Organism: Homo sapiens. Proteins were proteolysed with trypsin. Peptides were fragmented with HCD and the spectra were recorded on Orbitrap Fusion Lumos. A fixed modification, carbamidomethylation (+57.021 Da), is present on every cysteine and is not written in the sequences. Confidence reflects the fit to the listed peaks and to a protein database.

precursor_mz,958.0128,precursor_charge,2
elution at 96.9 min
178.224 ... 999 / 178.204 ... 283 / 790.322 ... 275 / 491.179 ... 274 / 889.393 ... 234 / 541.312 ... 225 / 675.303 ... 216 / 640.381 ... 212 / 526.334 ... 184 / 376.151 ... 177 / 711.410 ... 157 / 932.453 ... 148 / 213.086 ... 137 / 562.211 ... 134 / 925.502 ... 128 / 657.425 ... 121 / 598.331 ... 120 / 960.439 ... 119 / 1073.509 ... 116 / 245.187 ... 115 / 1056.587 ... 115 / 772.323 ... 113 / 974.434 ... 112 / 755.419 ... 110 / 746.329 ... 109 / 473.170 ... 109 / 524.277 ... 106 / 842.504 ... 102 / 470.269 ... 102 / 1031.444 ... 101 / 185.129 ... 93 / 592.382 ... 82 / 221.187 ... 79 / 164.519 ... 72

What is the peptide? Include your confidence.
LAPDYDALDVANK[+114.0429]IGII
Confidence in the match: secure

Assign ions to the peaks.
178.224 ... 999 n/a / 178.204 ... 283 n/a / 790.322 ... 275 n/a / 491.179 ... 274 n/a / 889.393 ... 234 n/a / 541.312 ... 225 n/a / 675.303 ... 216 b6 / 640.381 ... 212 n/a / 526.334 ... 184 n/a / 376.151 ... 177 n/a / 711.410 ... 157 n/a / 932.453 ... 148 n/a / 213.086 ... 137 n/a / 562.211 ... 134 n/a / 925.502 ... 128 n/a / 657.425 ... 121 y5 / 598.331 ... 120 n/a / 960.439 ... 119 n/a / 1073.509 ... 116 b10 / 245.187 ... 115 y2 / 1056.587 ... 115 y9 / 772.323 ... 113 n/a / 974.434 ... 112 b9 / 755.419 ... 110 n/a / 746.329 ... 109 b7 / 473.170 ... 109 n/a / 524.277 ... 106 n/a / 842.504 ... 102 y7 / 470.269 ... 102 n/a / 1031.444 ... 101 n/a / 185.129 ... 93 b2 / 592.382 ... 82 n/a / 221.187 ... 79 n/a / 164.519 ... 72 n/a

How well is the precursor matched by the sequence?
Expected m/z 958.0122; deviation +0.6 ppm.